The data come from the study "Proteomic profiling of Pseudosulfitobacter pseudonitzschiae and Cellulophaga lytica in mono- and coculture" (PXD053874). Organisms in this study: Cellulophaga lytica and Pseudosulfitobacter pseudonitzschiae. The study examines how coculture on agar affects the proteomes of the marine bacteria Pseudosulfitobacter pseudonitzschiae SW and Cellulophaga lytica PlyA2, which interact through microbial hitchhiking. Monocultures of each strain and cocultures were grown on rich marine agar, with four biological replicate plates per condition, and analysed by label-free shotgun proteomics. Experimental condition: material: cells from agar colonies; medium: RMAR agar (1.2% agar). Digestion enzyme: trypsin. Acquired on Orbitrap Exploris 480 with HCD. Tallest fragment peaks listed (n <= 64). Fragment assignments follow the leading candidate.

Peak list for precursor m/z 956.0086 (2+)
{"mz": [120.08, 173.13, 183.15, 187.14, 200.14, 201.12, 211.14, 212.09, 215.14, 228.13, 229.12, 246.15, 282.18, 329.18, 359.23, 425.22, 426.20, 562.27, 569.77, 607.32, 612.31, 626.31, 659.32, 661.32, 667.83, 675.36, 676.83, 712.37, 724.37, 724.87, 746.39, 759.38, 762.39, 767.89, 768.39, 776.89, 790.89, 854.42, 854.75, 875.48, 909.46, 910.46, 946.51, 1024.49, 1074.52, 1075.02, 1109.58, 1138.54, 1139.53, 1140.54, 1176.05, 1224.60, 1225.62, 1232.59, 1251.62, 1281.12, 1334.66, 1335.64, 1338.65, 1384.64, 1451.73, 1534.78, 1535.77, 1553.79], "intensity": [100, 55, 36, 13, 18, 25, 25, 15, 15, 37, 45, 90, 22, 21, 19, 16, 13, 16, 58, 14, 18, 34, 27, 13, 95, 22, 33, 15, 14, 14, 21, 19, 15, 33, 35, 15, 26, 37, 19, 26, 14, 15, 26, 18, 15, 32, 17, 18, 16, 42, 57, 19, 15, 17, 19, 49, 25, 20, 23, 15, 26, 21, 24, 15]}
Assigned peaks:
246.15,y2
173.13,a2
229.12,y2-NH3
228.13,y2-H2O
768.39,b14-NH3++
767.89,b14-H2O++
1451.73,b13
946.51,b9
875.48,b8
201.12,b2
1535.77,b14-NH3
1338.65,b12
675.36,int PNNVHL
1534.78,b14-H2O
329.18,int NLT
359.23,y3
1224.60,b11
1109.58,b10
425.22,int PNNV
562.27,int PNNVH
776.89,b14++
762.39,b7
607.32,b6-H2O
661.32,b12-NH3++
Candidate: SLPNNVHLAYDNLTINI, confident
Mods: none | Calculated monoisotopic mass: 1909.9898 Da | Matched intensity: 37% | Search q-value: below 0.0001 | Protein match: Beta-lactamase domain protein (Celly_2736, F0RAJ0) | Residues: 245-261 | Taxon: Cellulophaga lytica | Residues whose order the peaks leave open: S1-L2, P3-H7, N16-I17